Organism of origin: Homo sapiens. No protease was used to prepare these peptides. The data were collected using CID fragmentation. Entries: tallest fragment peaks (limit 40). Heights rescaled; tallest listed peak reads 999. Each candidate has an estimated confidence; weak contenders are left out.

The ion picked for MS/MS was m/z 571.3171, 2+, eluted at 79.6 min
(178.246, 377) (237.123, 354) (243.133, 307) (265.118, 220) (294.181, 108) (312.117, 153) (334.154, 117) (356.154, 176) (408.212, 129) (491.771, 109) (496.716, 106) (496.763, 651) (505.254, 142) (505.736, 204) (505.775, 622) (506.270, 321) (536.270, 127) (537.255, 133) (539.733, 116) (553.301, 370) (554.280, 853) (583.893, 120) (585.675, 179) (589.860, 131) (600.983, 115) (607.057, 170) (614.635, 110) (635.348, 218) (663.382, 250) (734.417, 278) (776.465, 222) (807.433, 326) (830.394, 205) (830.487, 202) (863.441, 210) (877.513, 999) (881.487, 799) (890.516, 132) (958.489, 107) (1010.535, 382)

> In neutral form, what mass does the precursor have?
Neutral mass = 2 × (m/z − 1.00728) = 1140.620 Da.

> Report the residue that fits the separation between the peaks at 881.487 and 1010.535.
Observed 129.048, residue mass 129.043, matched to glutamate (E).

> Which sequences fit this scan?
{"TYTLRVFEL": "very high"}

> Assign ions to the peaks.
408.212 y3
663.382 y5
776.465 y6
877.513 y7
265.118 b2
635.348 b5
734.417 b6
881.487 b7
1010.535 b8
243.133 y2-H2O
496.763 b8-H2O++
237.123 a2

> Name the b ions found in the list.
b2, b5, b6, b7 and b8.

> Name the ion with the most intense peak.
It is y7 at m/z 877.513: the last 7 residues (TLRVFEL), charge 1+.